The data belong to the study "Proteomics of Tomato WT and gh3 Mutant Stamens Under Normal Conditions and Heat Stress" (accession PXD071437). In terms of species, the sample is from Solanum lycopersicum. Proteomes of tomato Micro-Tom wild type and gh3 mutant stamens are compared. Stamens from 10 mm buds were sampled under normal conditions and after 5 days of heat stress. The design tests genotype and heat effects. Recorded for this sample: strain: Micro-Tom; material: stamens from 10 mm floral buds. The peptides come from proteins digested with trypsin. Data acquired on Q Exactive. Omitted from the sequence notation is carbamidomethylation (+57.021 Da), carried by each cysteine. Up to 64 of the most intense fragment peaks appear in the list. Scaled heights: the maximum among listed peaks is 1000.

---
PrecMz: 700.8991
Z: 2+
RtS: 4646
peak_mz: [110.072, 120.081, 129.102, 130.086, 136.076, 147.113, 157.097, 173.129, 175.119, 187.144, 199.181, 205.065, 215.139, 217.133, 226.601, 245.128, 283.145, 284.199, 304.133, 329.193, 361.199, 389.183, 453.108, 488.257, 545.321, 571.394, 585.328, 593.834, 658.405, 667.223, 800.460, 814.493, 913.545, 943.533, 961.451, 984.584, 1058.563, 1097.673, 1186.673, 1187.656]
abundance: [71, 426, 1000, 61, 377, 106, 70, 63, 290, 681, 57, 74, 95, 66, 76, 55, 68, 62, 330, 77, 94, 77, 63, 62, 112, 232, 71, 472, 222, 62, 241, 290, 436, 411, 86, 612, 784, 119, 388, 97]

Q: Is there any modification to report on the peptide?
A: No modification to report.

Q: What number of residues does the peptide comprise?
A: Peptide length = 12 residues.

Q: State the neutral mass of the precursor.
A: 1399.784 Da [(m/z − 1.00728) × 2].

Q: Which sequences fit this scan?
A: TIKDEGVLALWR
Confidence: near certain, 99%
Other candidates: none close

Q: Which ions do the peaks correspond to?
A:
| m/z | ion |
|---|---|
| 129.102 | int(GV-CO) |
| 157.097 | int(GV) |
| 175.119 | y1 |
| 187.144 | a2 |
| 215.139 | b2 |
| 284.199 | int(VLA) |
| 361.199 | y2 |
| 545.321 | y4 |
| 593.834 | y10++ |
| 658.405 | y5 |
| 814.493 | y7 |
| 943.533 | y8 |
| 1058.563 | y9 |

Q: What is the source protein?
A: ADP/ATP translocase (LOC101247934, A0A3Q7HCJ1), residues 136 to 147.

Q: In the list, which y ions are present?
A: y1, y2, y4, y5, y7, y8, y9 and y10.

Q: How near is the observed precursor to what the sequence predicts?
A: Computed m/z 700.8985, giving +0.9 ppm error.

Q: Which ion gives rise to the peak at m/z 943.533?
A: The peak at m/z 943.533 is y8: the last 8 residues (EGVLALWR), charge 1+.